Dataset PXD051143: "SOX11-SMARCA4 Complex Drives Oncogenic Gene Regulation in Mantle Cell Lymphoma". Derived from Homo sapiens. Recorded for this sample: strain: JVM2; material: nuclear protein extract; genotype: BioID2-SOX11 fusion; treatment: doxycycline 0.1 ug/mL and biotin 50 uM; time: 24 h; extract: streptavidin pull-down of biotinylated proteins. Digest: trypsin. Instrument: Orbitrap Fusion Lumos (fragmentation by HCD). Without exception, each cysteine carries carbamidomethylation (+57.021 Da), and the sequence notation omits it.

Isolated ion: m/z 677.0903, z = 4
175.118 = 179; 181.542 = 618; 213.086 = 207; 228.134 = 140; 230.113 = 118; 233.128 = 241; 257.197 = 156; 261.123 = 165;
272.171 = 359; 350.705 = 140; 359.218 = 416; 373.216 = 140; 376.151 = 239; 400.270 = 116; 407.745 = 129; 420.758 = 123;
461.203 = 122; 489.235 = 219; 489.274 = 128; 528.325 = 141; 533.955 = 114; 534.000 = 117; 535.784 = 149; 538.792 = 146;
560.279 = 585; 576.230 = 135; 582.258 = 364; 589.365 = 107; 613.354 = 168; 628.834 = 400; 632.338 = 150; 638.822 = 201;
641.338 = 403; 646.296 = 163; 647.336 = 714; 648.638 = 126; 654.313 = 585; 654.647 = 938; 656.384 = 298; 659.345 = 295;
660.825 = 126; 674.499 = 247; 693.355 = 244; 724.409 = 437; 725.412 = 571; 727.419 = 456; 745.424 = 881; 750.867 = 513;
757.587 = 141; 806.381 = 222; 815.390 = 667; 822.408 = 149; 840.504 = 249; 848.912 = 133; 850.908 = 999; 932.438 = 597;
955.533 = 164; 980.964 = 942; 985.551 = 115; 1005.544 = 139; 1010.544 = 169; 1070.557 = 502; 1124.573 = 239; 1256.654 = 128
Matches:
#1 KKPDYLPYAEDESVDDLAQQKPR [almost certain]
Modifications: none | Elemental formula: C119H185N31O41 | Mass error: -0.9 ppm | Matched intensity: 62% | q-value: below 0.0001 | Order not shown by the fragments: P3-Y5, S13-V14
Labelled peaks:
175.118 = 179 y1; 181.542 = 618 ?; 213.086 = 207 internal PD; 228.134 = 140 ?; 230.113 = 118 ?; 233.128 = 241 internal PY-CO; 257.197 = 156 b2; 261.123 = 165 internal PY;
272.171 = 359 y2; 350.705 = 140 ?; 359.218 = 416 ?; 373.216 = 140 b6^2; 376.151 = 239 internal PDY; 400.270 = 116 y3; 407.745 = 129 ?; 420.758 = 123 y7^2;
461.203 = 122 internal PYAE; 489.235 = 219 internal PDYL; 489.274 = 128 ?; 528.325 = 141 y4; 533.955 = 114 ?; 534.000 = 117 ?; 535.784 = 149 y9^2; 538.792 = 146 b9^2;
560.279 = 585 ?; 576.230 = 135 internal PYAED; 582.258 = 364 ?; 589.365 = 107 ?; 613.354 = 168 ?; 628.834 = 400 y11^2; 632.338 = 150 b5; 638.822 = 201 ?;
641.338 = 403 ?; 646.296 = 163 ?; 647.336 = 714 ?; 648.638 = 126 ?; 654.313 = 585 y17^3; 654.647 = 938 y17^3+i; 656.384 = 298 y5; 659.345 = 295 ?;
660.825 = 126 b11^2; 674.499 = 247 ?; 693.355 = 244 y12^2; 724.409 = 437 ?; 725.412 = 571 ?; 727.419 = 456 y6; 745.424 = 881 b6; 750.867 = 513 y13^2;
757.587 = 141 ?; 806.381 = 222 y14-H2O^2; 815.390 = 667 y14^2; 822.408 = 149 ?; 840.504 = 249 y7; 848.912 = 133 ?; 850.908 = 999 y15^2; 932.438 = 597 y16^2;
955.533 = 164 y8; 980.964 = 942 y17^2; 985.551 = 115 ?; 1005.544 = 139 b8; 1010.544 = 169 ?; 1070.557 = 502 y9; 1124.573 = 239 ?; 1256.654 = 128 y11